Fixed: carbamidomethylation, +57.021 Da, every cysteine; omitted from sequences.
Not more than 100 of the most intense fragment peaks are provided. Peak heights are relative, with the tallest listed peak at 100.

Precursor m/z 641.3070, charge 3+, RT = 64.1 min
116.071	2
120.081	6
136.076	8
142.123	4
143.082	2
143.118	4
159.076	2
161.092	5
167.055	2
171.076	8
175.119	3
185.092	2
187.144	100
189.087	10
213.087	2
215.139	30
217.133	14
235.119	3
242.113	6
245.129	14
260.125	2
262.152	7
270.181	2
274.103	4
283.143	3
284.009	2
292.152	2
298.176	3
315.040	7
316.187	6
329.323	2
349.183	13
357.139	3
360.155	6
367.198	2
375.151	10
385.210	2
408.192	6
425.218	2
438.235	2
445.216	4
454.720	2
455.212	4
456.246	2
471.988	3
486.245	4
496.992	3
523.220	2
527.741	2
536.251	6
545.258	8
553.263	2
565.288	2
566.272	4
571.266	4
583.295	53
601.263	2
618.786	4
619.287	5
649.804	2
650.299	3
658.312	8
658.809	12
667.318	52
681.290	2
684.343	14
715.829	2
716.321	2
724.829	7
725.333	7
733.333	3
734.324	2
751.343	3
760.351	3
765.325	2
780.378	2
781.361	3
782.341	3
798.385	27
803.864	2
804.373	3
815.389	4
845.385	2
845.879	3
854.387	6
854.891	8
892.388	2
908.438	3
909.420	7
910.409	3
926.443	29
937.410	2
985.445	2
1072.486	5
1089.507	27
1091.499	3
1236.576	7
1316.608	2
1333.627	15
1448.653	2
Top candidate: TLTSADPFYQNTPHSSR [very strong]
Modifications: none | Theoretical neutral mass: 1920.8966 Da | Precursor mass error: +1.3 ppm | Cleavages seen: 15 of 16 | Taxon: Homo sapiens | Precursor neutral mass: 1920.899 Da
Fragment annotation:
120.081  imm F
136.076  imm Y
159.076  int. SA
161.092  int. TS-CO
171.076  int. TS-H2O
175.119  y1
185.092  int. DP-CO
187.144  a2
189.087  int. TS
213.087  int. DP
215.139  b2
217.133  int. PF-CO
235.119  int. PH
242.113  int. TSA-H2O
245.129  int. PF
260.125  int. TSA
262.152  y2
274.103  int. SAD
283.143  y5-H2O++
292.152  y5++
298.176  b3-H2O
316.187  b3
349.183  y3
360.155  int. DPF
375.151  int. TSAD
385.210  b4-H2O
408.192  int. PFY
454.720  y8-H2O++
455.212  y8-NH3++
456.246  b5-H2O
486.245  y4
523.220  int. DPFY
536.251  y9-H2O++
545.258  y9++
565.288  y5-H2O
566.272  y5-NH3
571.266  b6-H2O
583.295  y5
618.786  y10++
619.287  y10++ 13C
658.312  y11-H2O++
658.809  y11-NH3++
667.318  y11++
684.343  y6
715.829  y12-H2O++
716.321  y12-NH3++
724.829  y12++
725.333  y12++ 13C
751.343  y13-H2O++
760.351  y13++
780.378  y7-H2O
781.361  y7-NH3
798.385  y7
803.864  y14++
815.389  b8-H2O
845.385  y15-H2O++
845.879  y15-NH3++
854.387  y15++
854.891  y15++ 13C
908.438  y8-H2O
909.420  y8-NH3
926.443  y8
1072.486  y9-NH3
1089.507  y9
1236.576  y10
1316.608  y11-NH3
1333.627  y11
1448.653  y12

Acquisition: Sampled organism(s): Homo sapiens. For digestion, trypsin was used. Acquired with HCD fragmentation.